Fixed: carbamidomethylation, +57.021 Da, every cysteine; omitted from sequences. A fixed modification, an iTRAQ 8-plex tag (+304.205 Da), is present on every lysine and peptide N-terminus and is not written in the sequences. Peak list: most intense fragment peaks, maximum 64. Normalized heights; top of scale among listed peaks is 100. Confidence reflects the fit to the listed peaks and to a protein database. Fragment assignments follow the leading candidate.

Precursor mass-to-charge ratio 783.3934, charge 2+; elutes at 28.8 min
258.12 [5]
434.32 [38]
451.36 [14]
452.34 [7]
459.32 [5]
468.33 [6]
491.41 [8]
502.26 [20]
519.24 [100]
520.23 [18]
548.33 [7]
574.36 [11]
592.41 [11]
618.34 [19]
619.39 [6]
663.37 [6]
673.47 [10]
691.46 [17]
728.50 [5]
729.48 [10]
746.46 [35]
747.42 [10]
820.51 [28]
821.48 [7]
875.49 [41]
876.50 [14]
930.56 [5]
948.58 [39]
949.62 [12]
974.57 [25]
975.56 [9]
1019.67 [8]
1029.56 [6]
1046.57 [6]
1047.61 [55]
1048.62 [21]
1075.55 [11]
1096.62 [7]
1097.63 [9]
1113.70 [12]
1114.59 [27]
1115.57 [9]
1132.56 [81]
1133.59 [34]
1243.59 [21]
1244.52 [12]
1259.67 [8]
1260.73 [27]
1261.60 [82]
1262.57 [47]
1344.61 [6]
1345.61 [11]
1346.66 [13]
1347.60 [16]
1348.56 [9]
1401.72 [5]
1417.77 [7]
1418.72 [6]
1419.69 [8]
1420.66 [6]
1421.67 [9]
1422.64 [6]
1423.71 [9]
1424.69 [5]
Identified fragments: 434.32 -> b1, 491.41 -> b2, 502.26 -> y4-NH3, 519.24 -> y4, 520.23 -> y4 iso1, 574.36 -> b3-H2O, 592.41 -> b3, 618.34 -> y5, 619.39 -> y5 iso1, 663.37 -> a4, 673.47 -> b4-H2O, 691.46 -> b4, 728.50 -> y6-H2O, 729.48 -> y6-NH3, 746.46 -> y6, 747.42 -> y6 iso1, 820.51 -> b5, 821.48 -> b5 iso1, 875.49 -> y7, 876.50 -> y7 iso1, 930.56 -> b6-H2O, 948.58 -> b6, 949.62 -> b6 iso1, 974.57 -> y8, 975.56 -> y8 iso1, 1019.67 -> a7, 1029.56 -> b7-H2O, 1047.61 -> b7, 1048.62 -> b7 iso1, 1075.55 -> y9, 1114.59 -> y10-H2O, 1132.56 -> y10, 1133.59 -> y10 iso1
Top hit: EGTVEQVPCSR
Estimated confidence: high, 99%
Modifications: only the fixed ones
Molecular formula: C57[13C]7H108N19[15N]O23S
Calculated monoisotopic mass: 1564.7822 Da
Error: -6.4 ppm
Matched intensity: 65%
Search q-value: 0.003
From protein: Rab proteins geranylgeranyltransferase component A 1 (Chm, P37727)
Protein positions: 265-275
Neutral mass: 1564.772 Da
Order taken from the database: P8-R11

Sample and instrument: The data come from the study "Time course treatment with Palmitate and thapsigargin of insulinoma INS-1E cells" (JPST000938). The sample is from Rattus rattus. Sample details: material: INS-1E insulinoma cells; strain: INS-1E. The digestion used trypsin. Data were collected with CID fragmentation on LTQ Orbitrap Velos. Fragments were measured at unit resolution, so match them within 0.5 m/z.